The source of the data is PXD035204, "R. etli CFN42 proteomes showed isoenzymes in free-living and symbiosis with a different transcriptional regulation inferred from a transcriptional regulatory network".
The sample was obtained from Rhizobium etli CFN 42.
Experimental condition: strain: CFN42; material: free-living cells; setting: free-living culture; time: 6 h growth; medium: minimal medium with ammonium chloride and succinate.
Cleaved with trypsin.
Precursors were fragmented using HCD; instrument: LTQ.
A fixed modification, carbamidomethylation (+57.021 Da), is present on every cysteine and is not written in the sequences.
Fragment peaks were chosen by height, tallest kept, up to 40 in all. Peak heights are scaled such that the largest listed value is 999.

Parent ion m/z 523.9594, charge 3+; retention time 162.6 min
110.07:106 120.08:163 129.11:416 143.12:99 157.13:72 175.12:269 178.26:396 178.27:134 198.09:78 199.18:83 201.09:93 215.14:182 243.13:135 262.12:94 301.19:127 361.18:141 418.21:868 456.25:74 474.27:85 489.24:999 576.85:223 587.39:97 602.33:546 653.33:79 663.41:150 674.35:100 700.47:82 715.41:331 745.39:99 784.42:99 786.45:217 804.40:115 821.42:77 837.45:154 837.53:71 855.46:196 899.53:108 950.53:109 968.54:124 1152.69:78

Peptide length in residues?
Peptide length = 17 residues.

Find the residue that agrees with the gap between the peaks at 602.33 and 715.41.
Observed 113.08, residue mass 113.08, matched to leucine or isoleucine (L/I).

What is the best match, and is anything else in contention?
GTGIAAAELALLAGADR
Estimated probability: 99%

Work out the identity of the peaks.
175.12 y1, 198.09 b3-H2O, 201.09 int. AE, 215.14 int. EL-CO, 243.13 int. EL, 361.18 y3, 418.21 y4, 489.24 y5, 602.33 y6, 653.33 b8-H2O, 715.41 y7, 784.42 b9, 786.45 y8, 837.45 b10-H2O, 855.46 b10, 899.53 y9, 950.53 b11-H2O, 968.54 b11